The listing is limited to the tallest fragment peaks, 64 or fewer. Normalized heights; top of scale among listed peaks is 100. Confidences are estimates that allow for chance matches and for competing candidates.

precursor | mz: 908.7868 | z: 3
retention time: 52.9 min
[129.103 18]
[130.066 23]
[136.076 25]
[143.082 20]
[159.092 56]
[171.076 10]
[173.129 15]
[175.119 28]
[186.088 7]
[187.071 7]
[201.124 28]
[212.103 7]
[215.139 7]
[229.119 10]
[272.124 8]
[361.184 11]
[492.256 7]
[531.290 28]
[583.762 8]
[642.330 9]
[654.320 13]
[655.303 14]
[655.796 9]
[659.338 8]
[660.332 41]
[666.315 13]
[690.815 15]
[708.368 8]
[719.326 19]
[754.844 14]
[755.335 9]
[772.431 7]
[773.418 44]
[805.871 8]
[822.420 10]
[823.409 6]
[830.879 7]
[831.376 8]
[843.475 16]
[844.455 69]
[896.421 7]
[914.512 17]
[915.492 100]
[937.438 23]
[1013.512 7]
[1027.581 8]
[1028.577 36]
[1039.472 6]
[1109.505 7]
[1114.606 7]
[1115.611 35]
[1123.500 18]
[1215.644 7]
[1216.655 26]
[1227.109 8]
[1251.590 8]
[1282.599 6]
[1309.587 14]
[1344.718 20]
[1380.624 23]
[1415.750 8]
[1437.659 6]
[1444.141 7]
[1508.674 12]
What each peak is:
175.119 → y1 +R
361.184 → y3 +GE
531.290 → y5 +GL
660.332 → y6 +Q(+0.98)
773.418 → y7 +L
844.455 → y8 +A
915.492 → y9 +A
1028.577 → y10 +L
1115.611 → y11 +S
1216.655 → y12 +T
1344.718 → y14 +GA
1415.750 → y15 +A
1227.109 → y24++
143.082 → b2 +AA
272.124 → b3 +E
654.320 → b6 +PER
822.420 → b8 +PA
937.438 → b9 +D
1123.500 → b11 +EG
1309.587 → b12 +W
1380.624 → b13 +A
690.815 → b13++
719.326 → b14++ +G
1508.674 → b15 +A
754.844 → b15++
896.421 → b18-H2O++
173.129 → internal SL-CO
187.071 → internal AD
201.124 → internal SL
159.092 → imm W
Matches:
- AAEPERPADEGWAGATSLAALQ(+0.98)GLGER, probability 99%
Modified residues: deamidation on Q22
Formula: C116H182N34O42
Theoretical neutral mass: 2723.3151 Da
Precursor error: +8.6 ppm
Bonds covered: 19 of 26
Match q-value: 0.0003
Protein match: Filensin (BFSP1, Q12934)
Location: 24-50

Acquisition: Species of origin: Homo sapiens. The study quantifies dehydroalanine and dehydrobutyrine modifications on human lens proteins as a function of donor age and age-related nuclear cataract. Lenses from donors of different age groups, with or without cataract, were dissected into regions and fractionated by solubility before label-free proteomics. The sample: material: lens fiber cells; extract: urea-insoluble fraction; lens region: inner nucleus. Peptides were produced with trypsin as the protease. Instrument = Q Exactive; fragmentation = HCD.